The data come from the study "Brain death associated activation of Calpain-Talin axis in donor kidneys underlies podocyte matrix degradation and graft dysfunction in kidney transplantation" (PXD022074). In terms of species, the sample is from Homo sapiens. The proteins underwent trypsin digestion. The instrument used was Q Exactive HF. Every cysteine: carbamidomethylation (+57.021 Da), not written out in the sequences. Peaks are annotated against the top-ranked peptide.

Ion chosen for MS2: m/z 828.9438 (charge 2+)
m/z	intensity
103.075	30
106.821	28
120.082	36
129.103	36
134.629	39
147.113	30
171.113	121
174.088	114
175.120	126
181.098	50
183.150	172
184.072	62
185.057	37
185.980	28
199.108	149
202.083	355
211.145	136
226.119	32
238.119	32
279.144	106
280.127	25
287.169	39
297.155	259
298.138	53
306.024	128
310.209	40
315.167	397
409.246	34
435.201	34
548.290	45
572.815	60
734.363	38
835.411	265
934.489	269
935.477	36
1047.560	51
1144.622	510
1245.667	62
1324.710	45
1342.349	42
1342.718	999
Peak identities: y1 (175.120) | y3 (435.201) | y4 (548.290) | y5 (734.363) | y6 (835.411) | y7 (934.489) | y8 (1047.560) | y9 (1144.622) | y9++ (572.815) | y10 (1245.667) | y11 (1342.718) | b2 (202.083) | b3 (315.167) | y11-H2O (1324.710) | b2-H2O (184.072) | b2-NH3 (185.057) | b3-H2O (297.155) | b3-NH3 (298.138) | a2 (174.088) | a3 (287.169) | internal-PT-CO (171.113) | internal-PT-H2O (181.098) | internal-LP-CO (183.150) | internal-PT (199.108) | internal-LP (211.145) | internal-LPTP (409.246)
Leading candidate: NSLPTPIVTWLMER, probability 99%
Modifications: none; Share of listed intensity explained: 87%; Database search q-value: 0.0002; From protein: Flavin-containing monooxygenase 1 (FMO1, Q01740); Residues: 245-258; Precursor neutral mass: 1655.873 Da